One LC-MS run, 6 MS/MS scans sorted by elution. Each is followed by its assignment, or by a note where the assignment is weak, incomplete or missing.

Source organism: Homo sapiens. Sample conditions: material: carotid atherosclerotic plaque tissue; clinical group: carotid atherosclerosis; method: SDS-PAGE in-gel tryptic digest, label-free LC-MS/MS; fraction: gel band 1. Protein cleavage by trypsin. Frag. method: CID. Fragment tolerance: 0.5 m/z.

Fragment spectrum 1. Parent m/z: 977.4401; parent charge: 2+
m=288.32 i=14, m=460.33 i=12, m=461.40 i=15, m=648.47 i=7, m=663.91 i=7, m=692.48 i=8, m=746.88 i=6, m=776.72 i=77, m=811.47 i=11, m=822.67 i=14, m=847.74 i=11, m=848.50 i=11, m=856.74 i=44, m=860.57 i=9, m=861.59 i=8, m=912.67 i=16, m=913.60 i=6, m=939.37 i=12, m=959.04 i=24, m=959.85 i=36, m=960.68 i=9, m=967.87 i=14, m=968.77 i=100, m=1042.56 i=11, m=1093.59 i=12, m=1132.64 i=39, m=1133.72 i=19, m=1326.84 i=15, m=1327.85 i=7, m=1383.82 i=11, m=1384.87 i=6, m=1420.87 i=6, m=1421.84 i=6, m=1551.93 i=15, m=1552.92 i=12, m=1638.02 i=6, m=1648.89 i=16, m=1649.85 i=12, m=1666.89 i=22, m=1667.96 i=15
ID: EIC(cam)PAGH(cam)GYTYASSDIR
ID confidence: 0.75
Ion assignments:
m=288.32 i=14 <y2>, m=460.33 i=12 <unassigned>, m=461.40 i=15 <unassigned>, m=648.47 i=7 <y6>, m=663.91 i=7 <y11++>, m=692.48 i=8 <y12++>, m=746.88 i=6 <unassigned>, m=776.72 i=77 <y14++ or b14++>, m=811.47 i=11 <y7>, m=822.67 i=14 <b7>, m=847.74 i=11 <y15-H2O++>, m=848.50 i=11 <unassigned>, m=856.74 i=44 <y15++>, m=860.57 i=9 <unassigned>, m=861.59 i=8 <unassigned>, m=912.67 i=16 <y8>, m=913.60 i=6 <y8 M+1>, m=939.37 i=12 <unassigned>, m=959.04 i=24 <unassigned>, m=959.85 i=36 <unassigned>, m=960.68 i=9 <unassigned>, m=967.87 i=14 <unassigned>, m=968.77 i=100 <p-H2O++>, m=1042.56 i=11 <b9>, m=1093.59 i=12 <unassigned>, m=1132.64 i=39 <y10>, m=1133.72 i=19 <y10 M+1>, m=1326.84 i=15 <y11>, m=1327.85 i=7 <y11 M+1>, m=1383.82 i=11 <y12>, m=1384.87 i=6 <y12 M+1>, m=1420.87 i=6 <unassigned>, m=1421.84 i=6 <unassigned>, m=1551.93 i=15 <y14 or b14>, m=1552.92 i=12 <unassigned>, m=1638.02 i=6 <unassigned>, m=1648.89 i=16 <b15-H2O>, m=1649.85 i=12 <b15-H2O M+1>, m=1666.89 i=22 <b15>, m=1667.96 i=15 <b15 M+1>

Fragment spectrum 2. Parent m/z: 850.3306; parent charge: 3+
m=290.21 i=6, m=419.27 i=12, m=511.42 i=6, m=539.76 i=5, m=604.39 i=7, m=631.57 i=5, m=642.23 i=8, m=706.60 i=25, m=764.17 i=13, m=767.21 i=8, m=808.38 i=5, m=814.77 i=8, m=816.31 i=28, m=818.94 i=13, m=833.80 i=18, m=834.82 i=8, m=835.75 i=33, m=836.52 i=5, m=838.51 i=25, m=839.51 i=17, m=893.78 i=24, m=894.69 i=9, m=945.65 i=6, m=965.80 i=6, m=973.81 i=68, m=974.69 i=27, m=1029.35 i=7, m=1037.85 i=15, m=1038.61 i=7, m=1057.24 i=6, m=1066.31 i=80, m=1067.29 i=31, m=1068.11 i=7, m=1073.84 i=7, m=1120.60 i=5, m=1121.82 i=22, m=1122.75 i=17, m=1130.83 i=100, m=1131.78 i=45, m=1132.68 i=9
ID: C(cam)EEGQC(cam)VC(cam)DEGFAGVD(cam)C(cam)SEKR
ID confidence: 0.15
Other candidates: C(cam)EEGQC(cam)VC(cam)DEGFAGVDC(cam)SE(cam)KR (0.15)
Ion assignments for the first candidate:
m=290.21 i=6 <b2>, m=419.27 i=12 <b3>, m=511.42 i=6 <unassigned>, m=539.76 i=5 <y9++>, m=604.39 i=7 <unassigned>, m=631.57 i=5 <unassigned>, m=642.23 i=8 <y11++>, m=706.60 i=25 <y12++>, m=764.17 i=13 <b6 or y13++>, m=767.21 i=8 <unassigned>, m=808.38 i=5 <unassigned>, m=814.77 i=8 <unassigned>, m=816.31 i=28 <unassigned>, m=818.94 i=13 <unassigned>, m=833.80 i=18 <unassigned>, m=834.82 i=8 <unassigned>, m=835.75 i=33 <unassigned>, m=836.52 i=5 <unassigned>, m=838.51 i=25 <unassigned>, m=839.51 i=17 <unassigned>, m=893.78 i=24 <y15++>, m=894.69 i=9 <unassigned>, m=945.65 i=6 <unassigned>, m=965.80 i=6 <unassigned>, m=973.81 i=68 <y16++>, m=974.69 i=27 <unassigned>, m=1029.35 i=7 <unassigned>, m=1037.85 i=15 <y17++>, m=1038.61 i=7 <unassigned>, m=1057.24 i=6 <unassigned>, m=1066.31 i=80 <y18++>, m=1067.29 i=31 <unassigned>, m=1068.11 i=7 <unassigned>, m=1073.84 i=7 <unassigned>, m=1120.60 i=5 <unassigned>, m=1121.82 i=22 <unassigned>, m=1122.75 i=17 <unassigned>, m=1130.83 i=100 <y19++>, m=1131.78 i=45 <unassigned>, m=1132.68 i=9 <unassigned>

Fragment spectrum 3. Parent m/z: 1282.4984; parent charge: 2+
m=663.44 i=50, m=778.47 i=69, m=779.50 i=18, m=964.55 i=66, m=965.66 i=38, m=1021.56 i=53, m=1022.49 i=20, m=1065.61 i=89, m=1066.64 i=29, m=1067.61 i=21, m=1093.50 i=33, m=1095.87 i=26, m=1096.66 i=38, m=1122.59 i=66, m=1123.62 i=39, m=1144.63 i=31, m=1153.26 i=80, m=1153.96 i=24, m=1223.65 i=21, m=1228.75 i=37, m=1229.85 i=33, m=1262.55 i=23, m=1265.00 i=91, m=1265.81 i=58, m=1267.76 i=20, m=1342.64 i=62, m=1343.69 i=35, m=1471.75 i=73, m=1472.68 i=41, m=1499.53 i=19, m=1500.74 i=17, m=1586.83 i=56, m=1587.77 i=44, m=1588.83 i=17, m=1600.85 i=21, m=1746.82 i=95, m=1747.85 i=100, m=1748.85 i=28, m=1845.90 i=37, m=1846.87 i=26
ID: C(cam)VNGQC(cam)VC(cam)DE(cam)GYTGEDC(cam)SQLR
ID confidence: 0.35
Other candidates: C(cam)VNGQC(cam)VC(cam)DEGYTGE(cam)DC(cam)SQLR (0.20)
Ion assignments for the first candidate:
m=663.44 i=50 <y5>, m=778.47 i=69 <y6>, m=779.50 i=18 <y6 M+1>, m=964.55 i=66 <y8>, m=965.66 i=38 <y8 M+1>, m=1021.56 i=53 <unassigned>, m=1022.49 i=20 <unassigned>, m=1065.61 i=89 <y9>, m=1066.64 i=29 <y9 M+1>, m=1067.61 i=21 <unassigned>, m=1093.50 i=33 <b9>, m=1095.87 i=26 <y18++>, m=1096.66 i=38 <unassigned>, m=1122.59 i=66 <unassigned>, m=1123.62 i=39 <unassigned>, m=1144.63 i=31 <unassigned>, m=1153.26 i=80 <y19++>, m=1153.96 i=24 <unassigned>, m=1223.65 i=21 <unassigned>, m=1228.75 i=37 <y10>, m=1229.85 i=33 <y10 M+1>, m=1262.55 i=23 <b10-NH3>, m=1265.00 i=91 <unassigned>, m=1265.81 i=58 <unassigned>, m=1267.76 i=20 <y11-H2O>, m=1342.64 i=62 <unassigned>, m=1343.69 i=35 <unassigned>, m=1471.75 i=73 <y12>, m=1472.68 i=41 <y12 M+1>, m=1499.53 i=19 <b12>, m=1500.74 i=17 <unassigned>, m=1586.83 i=56 <y13>, m=1587.77 i=44 <y13 M+1>, m=1588.83 i=17 <unassigned>, m=1600.85 i=21 <b13>, m=1746.82 i=95 <y14>, m=1747.85 i=100 <y14 M+1>, m=1748.85 i=28 <unassigned>, m=1845.90 i=37 <y15>, m=1846.87 i=26 <y15 M+1>

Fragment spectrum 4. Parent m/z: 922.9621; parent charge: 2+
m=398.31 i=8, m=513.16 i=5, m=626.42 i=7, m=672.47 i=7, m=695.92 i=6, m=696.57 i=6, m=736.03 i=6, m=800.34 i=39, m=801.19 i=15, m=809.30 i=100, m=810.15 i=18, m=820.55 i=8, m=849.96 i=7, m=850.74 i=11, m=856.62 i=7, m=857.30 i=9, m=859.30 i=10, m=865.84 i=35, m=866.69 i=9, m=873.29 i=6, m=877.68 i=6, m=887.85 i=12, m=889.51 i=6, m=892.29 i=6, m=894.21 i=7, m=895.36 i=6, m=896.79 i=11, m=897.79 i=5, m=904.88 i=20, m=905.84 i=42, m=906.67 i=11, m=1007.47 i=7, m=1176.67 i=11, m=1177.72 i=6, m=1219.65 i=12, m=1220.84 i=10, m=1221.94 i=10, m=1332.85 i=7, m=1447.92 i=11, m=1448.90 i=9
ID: DLPETLNELH(cam)LDHNK
ID confidence: 0.75
Ion assignments:
m=398.31 i=8 <y3>, m=513.16 i=5 <unassigned>, m=626.42 i=7 <y5>, m=672.47 i=7 <unassigned>, m=695.92 i=6 <y11++>, m=696.57 i=6 <unassigned>, m=736.03 i=6 <unassigned>, m=800.34 i=39 <y13-H2O++>, m=801.19 i=15 <unassigned>, m=809.30 i=100 <y13++>, m=810.15 i=18 <unassigned>, m=820.55 i=8 <y6>, m=849.96 i=7 <b14++>, m=850.74 i=11 <unassigned>, m=856.62 i=7 <y14-H2O++>, m=857.30 i=9 <unassigned>, m=859.30 i=10 <unassigned>, m=865.84 i=35 <y14++>, m=866.69 i=9 <unassigned>, m=873.29 i=6 <unassigned>, m=877.68 i=6 <unassigned>, m=887.85 i=12 <unassigned>, m=889.51 i=6 <unassigned>, m=892.29 i=6 <unassigned>, m=894.21 i=7 <unassigned>, m=895.36 i=6 <unassigned>, m=896.79 i=11 <unassigned>, m=897.79 i=5 <unassigned>, m=904.88 i=20 <unassigned>, m=905.84 i=42 <unassigned>, m=906.67 i=11 <unassigned>, m=1007.47 i=7 <b9-H2O>, m=1176.67 i=11 <y9>, m=1177.72 i=6 <y9 M+1>, m=1219.65 i=12 <b10>, m=1220.84 i=10 <b10 M+1>, m=1221.94 i=10 <unassigned>, m=1332.85 i=7 <b11>, m=1447.92 i=11 <b12>, m=1448.90 i=9 <b12 M+1>

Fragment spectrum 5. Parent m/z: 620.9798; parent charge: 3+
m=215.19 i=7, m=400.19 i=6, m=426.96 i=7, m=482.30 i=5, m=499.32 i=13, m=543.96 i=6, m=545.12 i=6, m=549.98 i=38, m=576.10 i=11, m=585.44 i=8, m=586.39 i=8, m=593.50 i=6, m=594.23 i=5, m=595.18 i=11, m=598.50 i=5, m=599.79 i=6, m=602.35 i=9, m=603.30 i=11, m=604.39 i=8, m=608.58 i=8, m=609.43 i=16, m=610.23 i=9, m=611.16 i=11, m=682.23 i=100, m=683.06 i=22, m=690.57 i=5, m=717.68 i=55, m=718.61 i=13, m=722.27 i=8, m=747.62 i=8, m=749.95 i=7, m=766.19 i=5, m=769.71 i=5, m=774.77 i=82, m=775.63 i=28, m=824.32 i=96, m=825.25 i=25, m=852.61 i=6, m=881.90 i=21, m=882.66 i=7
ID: VDVNAPDVQAPDWH(cam)LK
ID confidence: 0.20
Other candidates: VDVNAPDVQAPD(cam)WHLK (0.15)
Ion assignments for the first candidate:
m=215.19 i=7 <b2>, m=400.19 i=6 <a4>, m=426.96 i=7 <y6++>, m=482.30 i=5 <b5-NH3>, m=499.32 i=13 <b5>, m=543.96 i=6 <unassigned>, m=545.12 i=6 <unassigned>, m=549.98 i=38 <y14+++>, m=576.10 i=11 <y9++>, m=585.44 i=8 <unassigned>, m=586.39 i=8 <unassigned>, m=593.50 i=6 <unassigned>, m=594.23 i=5 <unassigned>, m=595.18 i=11 <unassigned>, m=598.50 i=5 <unassigned>, m=599.79 i=6 <unassigned>, m=602.35 i=9 <b12-H2O++>, m=603.30 i=11 <unassigned>, m=604.39 i=8 <unassigned>, m=608.58 i=8 <unassigned>, m=609.43 i=16 <unassigned>, m=610.23 i=9 <unassigned>, m=611.16 i=11 <b12++>, m=682.23 i=100 <y11++>, m=683.06 i=22 <unassigned>, m=690.57 i=5 <unassigned>, m=717.68 i=55 <y12++>, m=718.61 i=13 <unassigned>, m=722.27 i=8 <unassigned>, m=747.62 i=8 <unassigned>, m=749.95 i=7 <unassigned>, m=766.19 i=5 <unassigned>, m=769.71 i=5 <unassigned>, m=774.77 i=82 <y13++>, m=775.63 i=28 <unassigned>, m=824.32 i=96 <y14++>, m=825.25 i=25 <unassigned>, m=852.61 i=6 <y6>, m=881.90 i=21 <y15++>, m=882.66 i=7 <unassigned>

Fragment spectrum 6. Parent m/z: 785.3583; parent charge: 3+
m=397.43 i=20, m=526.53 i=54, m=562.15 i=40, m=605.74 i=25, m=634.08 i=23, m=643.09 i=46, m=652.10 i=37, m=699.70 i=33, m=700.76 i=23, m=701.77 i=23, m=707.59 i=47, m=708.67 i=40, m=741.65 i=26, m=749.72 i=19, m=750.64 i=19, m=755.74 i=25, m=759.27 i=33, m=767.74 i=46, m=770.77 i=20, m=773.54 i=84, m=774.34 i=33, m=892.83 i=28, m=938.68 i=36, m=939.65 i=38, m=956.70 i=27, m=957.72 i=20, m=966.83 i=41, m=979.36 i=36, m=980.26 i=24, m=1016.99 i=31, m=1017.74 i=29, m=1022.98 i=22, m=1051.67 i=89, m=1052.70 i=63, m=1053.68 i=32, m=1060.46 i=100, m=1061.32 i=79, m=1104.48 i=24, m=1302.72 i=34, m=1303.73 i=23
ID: SFSTFDKDTDSAITN(-nh3)C(cam)ALSYK
ID confidence: 0.80
Ion assignments:
m=397.43 i=20 <y3>, m=526.53 i=54 <unassigned>, m=562.15 i=40 <unassigned>, m=605.74 i=25 <y11++>, m=634.08 i=23 <unassigned>, m=643.09 i=46 <b12-H2O++>, m=652.10 i=37 <b12++>, m=699.70 i=33 <b13-H2O++>, m=700.76 i=23 <unassigned>, m=701.77 i=23 <unassigned>, m=707.59 i=47 <y19+++>, m=708.67 i=40 <unassigned>, m=741.65 i=26 <y6>, m=749.72 i=19 <unassigned>, m=750.64 i=19 <unassigned>, m=755.74 i=25 <unassigned>, m=759.27 i=33 <b14++>, m=767.74 i=46 <unassigned>, m=770.77 i=20 <unassigned>, m=773.54 i=84 <unassigned>, m=774.34 i=33 <unassigned>, m=892.83 i=28 <y16++>, m=938.68 i=36 <unassigned>, m=939.65 i=38 <y8>, m=956.70 i=27 <unassigned>, m=957.72 i=20 <unassigned>, m=966.83 i=41 <y17++>, m=979.36 i=36 <b18++>, m=980.26 i=24 <unassigned>, m=1016.99 i=31 <y18++>, m=1017.74 i=29 <unassigned>, m=1022.98 i=22 <b19++>, m=1051.67 i=89 <unassigned>, m=1052.70 i=63 <unassigned>, m=1053.68 i=32 <unassigned>, m=1060.46 i=100 <y19++>, m=1061.32 i=79 <unassigned>, m=1104.48 i=24 <b20++>, m=1302.72 i=34 <b12>, m=1303.73 i=23 <b12 M+1>